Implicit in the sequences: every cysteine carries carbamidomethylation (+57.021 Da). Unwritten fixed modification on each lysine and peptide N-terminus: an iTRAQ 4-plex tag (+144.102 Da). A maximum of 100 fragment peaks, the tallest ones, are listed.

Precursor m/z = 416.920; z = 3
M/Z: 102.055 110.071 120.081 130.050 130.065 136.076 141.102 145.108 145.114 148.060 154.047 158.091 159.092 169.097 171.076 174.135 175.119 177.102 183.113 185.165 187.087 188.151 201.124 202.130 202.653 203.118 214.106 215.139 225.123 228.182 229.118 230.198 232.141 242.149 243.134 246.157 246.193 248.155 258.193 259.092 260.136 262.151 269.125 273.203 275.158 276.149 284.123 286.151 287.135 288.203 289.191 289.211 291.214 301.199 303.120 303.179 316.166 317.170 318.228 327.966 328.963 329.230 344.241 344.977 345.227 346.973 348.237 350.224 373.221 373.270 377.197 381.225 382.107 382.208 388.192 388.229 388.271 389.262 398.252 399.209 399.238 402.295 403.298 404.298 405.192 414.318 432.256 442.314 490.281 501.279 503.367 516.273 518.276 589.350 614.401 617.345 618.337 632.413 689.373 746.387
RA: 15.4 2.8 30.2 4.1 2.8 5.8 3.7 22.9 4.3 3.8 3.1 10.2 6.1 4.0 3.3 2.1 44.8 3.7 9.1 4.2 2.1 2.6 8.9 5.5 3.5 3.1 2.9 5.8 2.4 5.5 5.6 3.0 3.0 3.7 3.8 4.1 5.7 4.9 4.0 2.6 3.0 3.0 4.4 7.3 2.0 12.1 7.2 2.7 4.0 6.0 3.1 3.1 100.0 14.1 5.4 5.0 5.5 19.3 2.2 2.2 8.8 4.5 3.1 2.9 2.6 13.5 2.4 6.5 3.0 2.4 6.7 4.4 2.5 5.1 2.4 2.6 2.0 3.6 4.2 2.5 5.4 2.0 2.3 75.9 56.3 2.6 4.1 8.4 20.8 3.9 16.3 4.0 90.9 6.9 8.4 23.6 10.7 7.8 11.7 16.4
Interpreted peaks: {"immonium E": 102.06, "intact tag": 145.11, "internal-VE-CO": 201.12, "y2++": 202.65, "internal-EL-CO": 215.14, "internal-EL-H2O": 225.12, "internal-VE": 229.12, "internal-EL": 243.13, "a1+": 248.16, "y1-H2O+": 273.20, "b1+": 276.15, "y1+": 291.21, "a2+": 377.20, "y2+": 404.30, "b2+": 405.19, "a3+": 490.28, "y3+": 503.37, "b3+": 518.28, "a4+": 589.35, "y4-H2O+": 614.40, "b4+": 617.35, "y4+": 632.41, "b5+": 746.39}
Assignment: MELVEVLK
Probability: 0.99
Modifications: only the fixed ones
Formula: C51[13C]6H101N11[15N]2O15S
Calculated monoisotopic mass: 1247.7403 Da
Bond coverage: 7 of 7
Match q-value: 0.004
Precursor neutral mass: 1247.738 Da
Residues the ladder does not order: none

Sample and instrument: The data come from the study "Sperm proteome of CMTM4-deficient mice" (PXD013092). The sample was sourced from Mus musculus. Sample details: material: sperm; itraq mix: Cmtm4 knockout and wild type. Digestion: trypsin. Spectra were acquired on Q Exactive.